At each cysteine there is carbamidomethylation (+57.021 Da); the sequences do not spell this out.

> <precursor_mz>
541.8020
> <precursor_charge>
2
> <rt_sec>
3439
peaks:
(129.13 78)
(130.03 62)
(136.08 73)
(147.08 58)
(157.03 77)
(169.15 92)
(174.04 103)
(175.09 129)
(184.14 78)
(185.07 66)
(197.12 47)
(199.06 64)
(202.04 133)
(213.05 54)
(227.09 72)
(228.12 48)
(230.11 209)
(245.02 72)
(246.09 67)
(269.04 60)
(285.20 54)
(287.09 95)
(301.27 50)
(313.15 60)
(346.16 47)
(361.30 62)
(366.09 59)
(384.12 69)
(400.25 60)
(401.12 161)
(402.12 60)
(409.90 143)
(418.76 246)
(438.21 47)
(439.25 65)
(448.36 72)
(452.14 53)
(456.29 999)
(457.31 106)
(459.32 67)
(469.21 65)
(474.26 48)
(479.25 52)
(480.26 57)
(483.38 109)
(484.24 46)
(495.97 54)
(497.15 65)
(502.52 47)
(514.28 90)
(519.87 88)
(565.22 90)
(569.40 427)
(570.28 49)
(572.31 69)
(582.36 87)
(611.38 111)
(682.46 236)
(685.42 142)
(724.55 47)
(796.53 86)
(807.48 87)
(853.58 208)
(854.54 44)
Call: NDGNLLPIAR
ID confidence: 99%
Modified residues: none
Calculated mass: 1081.5880 Da
Bonds covered: 6 of 9
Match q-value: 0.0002
Order not shown by the fragments: N1-D2, P7-A9
Peaks accounted for: [(175.09, "y1"), (202.04, "a2"), (213.05, "b2-NH3"), (230.11, "b2"), (269.04, "b3-H2O"), (285.20, "y5++"), (287.09, "b3"), (384.12, "b4-NH3"), (401.12, "b4"), (402.12, "b4 isotope"), (439.25, "y4-NH3"), (456.29, "y4"), (457.31, "y4 isotope"), (497.15, "b5-NH3"), (514.28, "b5"), (569.40, "y5"), (570.28, "y5 isotope"), (682.46, "y6"), (796.53, "y7"), (853.58, "y8"), (854.54, "y8 isotope")]

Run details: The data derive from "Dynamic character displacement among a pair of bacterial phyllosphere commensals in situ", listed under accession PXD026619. Species listed for the study: Rhizobium sp. Leaf68 and Sphingomonas sp. Leaf257. The digest was prepared with trypsin. Instrument: Orbitrap Fusion (fragmentation by HCD). Fragment masses are of low resolution, good to about 0.5 m/z.